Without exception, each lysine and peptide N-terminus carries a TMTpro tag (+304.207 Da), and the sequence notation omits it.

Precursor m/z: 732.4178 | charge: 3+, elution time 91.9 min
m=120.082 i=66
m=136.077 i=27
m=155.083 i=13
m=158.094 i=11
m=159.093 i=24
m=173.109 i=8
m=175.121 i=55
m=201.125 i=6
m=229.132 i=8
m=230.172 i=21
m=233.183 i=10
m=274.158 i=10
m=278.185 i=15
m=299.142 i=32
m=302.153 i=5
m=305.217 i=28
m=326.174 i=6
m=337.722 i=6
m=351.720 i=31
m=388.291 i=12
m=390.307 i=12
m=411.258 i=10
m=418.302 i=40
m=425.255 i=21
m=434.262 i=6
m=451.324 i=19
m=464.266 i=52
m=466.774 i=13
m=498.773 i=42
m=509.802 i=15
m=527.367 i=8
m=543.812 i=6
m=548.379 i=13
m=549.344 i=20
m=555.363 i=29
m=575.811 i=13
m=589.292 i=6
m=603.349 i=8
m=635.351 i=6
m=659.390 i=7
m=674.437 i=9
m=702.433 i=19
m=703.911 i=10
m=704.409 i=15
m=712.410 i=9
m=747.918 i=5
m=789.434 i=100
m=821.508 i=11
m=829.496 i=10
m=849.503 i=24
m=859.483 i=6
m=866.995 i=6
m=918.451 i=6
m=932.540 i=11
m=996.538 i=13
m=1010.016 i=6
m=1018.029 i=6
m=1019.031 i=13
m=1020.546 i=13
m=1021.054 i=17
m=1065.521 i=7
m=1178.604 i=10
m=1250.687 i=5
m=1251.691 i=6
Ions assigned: y1 at 175.121 | y4 at 464.266 | y7 at 789.434 | b1 at 418.302 | b2 at 549.344 | b3 at 712.410 | b4 at 859.483 | b6^2 at 703.911 | y1-NH3 at 158.094 | y2-NH3 at 229.132 | a1 at 390.307 | internal-DPL at 326.174 | immonium F at 120.082 | immonium Y at 136.077 | intact tag at 305.217 | b6^2 isotope at 704.409
Putative peptide: LMYFKDPLDAFAR [almost certain, 99%]
Modified residues: only the fixed ones
Explained intensity: 43%
Backbone bonds with an ion: 7 of 12
Protein match: ArfGAP with dual PH domains 1 (Adap1, E9PY16)
Observed mass: 2194.232 Da
Residues the ladder does not order: K5-D6, P7-D9, A10-A12

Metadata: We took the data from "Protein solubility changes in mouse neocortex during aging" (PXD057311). Source species: Mus musculus. Experimental condition: run type: fraction series; material: neocortex; fraction: basic pH fraction 42. Enzymatic digestion was performed using trypsin. Spectra were acquired by HCD fragmentation; the instrument was Orbitrap Exploris 480.